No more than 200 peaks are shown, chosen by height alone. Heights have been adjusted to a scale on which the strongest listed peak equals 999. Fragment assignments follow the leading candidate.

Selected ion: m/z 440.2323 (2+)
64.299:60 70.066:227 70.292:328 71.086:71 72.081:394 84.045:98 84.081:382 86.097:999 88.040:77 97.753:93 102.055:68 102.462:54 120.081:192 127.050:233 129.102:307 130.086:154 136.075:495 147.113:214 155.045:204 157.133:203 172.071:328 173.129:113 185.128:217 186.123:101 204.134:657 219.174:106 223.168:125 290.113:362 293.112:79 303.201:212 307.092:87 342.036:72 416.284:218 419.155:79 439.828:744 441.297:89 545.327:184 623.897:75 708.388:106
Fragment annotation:
147.113: y1
204.134: y2
303.201: y3
416.284: y4
545.327: y5
708.388: y6
172.071: b2
129.102: y1-H2O
130.086: y1-NH3
186.123: y2-H2O
155.045: b2-NH3
293.112: int YE
72.081: imm V
84.045: imm E-H2O
84.081: imm K-NH3
86.097: imm L/I
102.055: imm E
136.075: imm Y
Leading candidate: GNYELVGK
Match confidence: 0.99
Other possibilities: none found
Mods: none
Matched intensity: 59%
Backbone bonds with an ion: 6 of 7
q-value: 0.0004
Observed mass: 878.450 Da
Order not fixed by the main ion series: G1-N2

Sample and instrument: Species: Flavobacterium johnsoniae. Cells cross-linked with DSSO, lysed in DDM, anti-GFP agarose pull-down, short SDS-PAGE stacking, in-gel trypsin digest; nanoLC C18 50 cm, Q Exactive Plus, data-dependent top-10 HCD, label-free quantification. The sample: strain: CJ1827 (streptomycin-resistant derivative of ATCC 17061); material: cell lysate; medium: Casitone Yeast Extract (CYE); extract: anti-GFP co-immunoprecipitation after DSSO cross-linking. Digestion: trypsin. Measurements were performed with Q Exactive Plus as the instrument. Fragment peaks have been charge-reduced to 1+ wherever their charge could be determined.